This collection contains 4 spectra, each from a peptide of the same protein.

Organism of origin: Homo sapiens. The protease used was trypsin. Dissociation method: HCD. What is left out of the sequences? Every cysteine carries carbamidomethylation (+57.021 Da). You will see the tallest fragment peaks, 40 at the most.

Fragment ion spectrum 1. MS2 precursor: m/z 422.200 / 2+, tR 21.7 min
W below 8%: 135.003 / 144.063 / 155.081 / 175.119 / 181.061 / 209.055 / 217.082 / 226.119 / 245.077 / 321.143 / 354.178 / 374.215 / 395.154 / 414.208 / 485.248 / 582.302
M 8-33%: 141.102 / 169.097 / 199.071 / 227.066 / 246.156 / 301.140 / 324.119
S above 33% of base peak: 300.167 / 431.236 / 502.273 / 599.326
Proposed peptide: EDPAGQAR, 99%
Assignments:
m/z 300.167: y6^2+
m/z 502.273: y5
m/z 431.236: y4
m/z 599.326: y6
m/z 324.119: b3-H2O
m/z 141.102: internal PA-CO
m/z 227.066: b2-H2O
m/z 169.097: internal PA
m/z 246.156: y2
m/z 217.082: a2
m/z 245.077: b2
m/z 175.119: y1
m/z 374.215: y3
m/z 414.208: y4-NH3
m/z 395.154: b4-H2O
m/z 582.302: y6-NH3
m/z 485.248: y5-NH3
m/z 354.178: internal PAGQ
m/z 226.119: internal PAG

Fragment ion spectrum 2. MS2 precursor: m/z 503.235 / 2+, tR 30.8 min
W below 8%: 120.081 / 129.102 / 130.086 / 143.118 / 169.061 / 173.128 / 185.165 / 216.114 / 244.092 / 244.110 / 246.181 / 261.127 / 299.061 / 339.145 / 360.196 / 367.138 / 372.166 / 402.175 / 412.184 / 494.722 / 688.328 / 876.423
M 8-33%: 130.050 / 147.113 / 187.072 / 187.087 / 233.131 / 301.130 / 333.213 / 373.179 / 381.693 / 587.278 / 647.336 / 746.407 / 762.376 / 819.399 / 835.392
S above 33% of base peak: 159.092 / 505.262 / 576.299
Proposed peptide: Q[+0.9840]GGWAGDSVK, 99%
Assignments:
m/z 576.299: y6
m/z 159.092: imm(W)
m/z 505.262: y5
m/z 373.179: y7-NH3^2+
m/z 301.130: internal GGW
m/z 147.113: y1
m/z 762.376: y7
m/z 819.399: y8
m/z 187.072: b2
m/z 333.213: y3
m/z 381.693: y7^2+
m/z 129.102: y1-H2O
m/z 494.722: precursor-NH3^2+
m/z 130.086: y1-NH3
m/z 876.423: y9
m/z 244.110: internal GW
m/z 244.092: b3
m/z 372.166: internal GGWA
m/z 216.114: internal GW-CO
m/z 246.181: y2
m/z 169.061: b2-H2O

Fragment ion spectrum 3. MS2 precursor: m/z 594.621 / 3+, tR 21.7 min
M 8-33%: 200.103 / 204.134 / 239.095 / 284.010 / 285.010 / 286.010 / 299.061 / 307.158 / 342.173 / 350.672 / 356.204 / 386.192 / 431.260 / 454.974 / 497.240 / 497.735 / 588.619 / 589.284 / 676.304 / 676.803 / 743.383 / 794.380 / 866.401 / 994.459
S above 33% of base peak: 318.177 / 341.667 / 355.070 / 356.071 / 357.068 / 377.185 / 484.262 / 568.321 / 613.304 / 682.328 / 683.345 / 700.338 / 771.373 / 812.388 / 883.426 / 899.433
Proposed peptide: RAQQESAQAEN[+0.9840]HLNGK, 99%
Assignments:
m/z 771.373: b7
m/z 883.426: y8
m/z 683.345: y6
m/z 700.338: b6
m/z 613.304: b5
m/z 341.667: b6-H2O^2+
m/z 568.321: y5
m/z 484.262: b4
m/z 812.388: y7
m/z 377.185: b7-H2O^2+
m/z 682.328: b6-H2O
m/z 899.433: b8
m/z 318.177: y3
m/z 743.383: a7
m/z 994.459: y9-NH3
m/z 342.173: y6^2+
m/z 356.204: b3
m/z 431.260: y4
m/z 200.103: internal AQ
m/z 350.672: b6^2+
m/z 307.158: b5^2+
m/z 794.380: y7-H2O
m/z 676.803: b12^2+ iso1
m/z 497.735: y9-NH3^2+
m/z 866.401: y8-NH3
m/z 676.304: b12^2+
m/z 204.134: y2
m/z 497.240: y9-H2O^2+
m/z 588.619: precursor-H2O^3+
m/z 386.192: b7^2+

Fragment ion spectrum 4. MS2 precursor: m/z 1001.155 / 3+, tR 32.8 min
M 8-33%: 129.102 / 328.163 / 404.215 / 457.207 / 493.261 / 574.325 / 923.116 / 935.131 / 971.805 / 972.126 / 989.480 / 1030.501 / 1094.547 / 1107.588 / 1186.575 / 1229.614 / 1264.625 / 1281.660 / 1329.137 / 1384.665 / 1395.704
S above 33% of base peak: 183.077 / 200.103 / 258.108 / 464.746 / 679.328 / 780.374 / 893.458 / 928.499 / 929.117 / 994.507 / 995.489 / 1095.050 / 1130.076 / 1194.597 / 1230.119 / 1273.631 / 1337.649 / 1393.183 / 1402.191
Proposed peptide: AQQESAQAENHLNGKNSSLTLTGETSSAK, 99%
Assignments:
m/z 995.489: precursor-NH3^3+
m/z 200.103: b2
m/z 1393.183: y27-NH3^2+
m/z 1337.649: y26^2+
m/z 780.374: y8
m/z 994.507: y10
m/z 1130.076: y22^2+
m/z 258.108: internal QE
m/z 893.458: y9
m/z 679.328: y7
m/z 183.077: b2-NH3
m/z 1095.050: y21^2+ iso1
m/z 1281.660: y13
m/z 328.163: b3
m/z 1094.547: y21^2+
m/z 1395.704: y14
m/z 129.102: y1-H2O
m/z 493.261: y5
m/z 1329.137: y26-NH3^2+
m/z 1229.614: y24^2+
m/z 457.207: b4
m/z 1264.625: y13-NH3
m/z 1107.588: y11

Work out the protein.
Intraflagellar transport protein 43 homolog (IFT43, Q96FT9).

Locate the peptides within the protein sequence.
RAQQESAQAENHLNGK (25-40), AQQESAQAENHLNGKNSSLTLTGETSSAK (26-54), QGGWAGDSVK (60-69), EDPAGQAR (199-206).

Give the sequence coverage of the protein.
The peptides cover 48 of the 208 residues, i.e. 23%.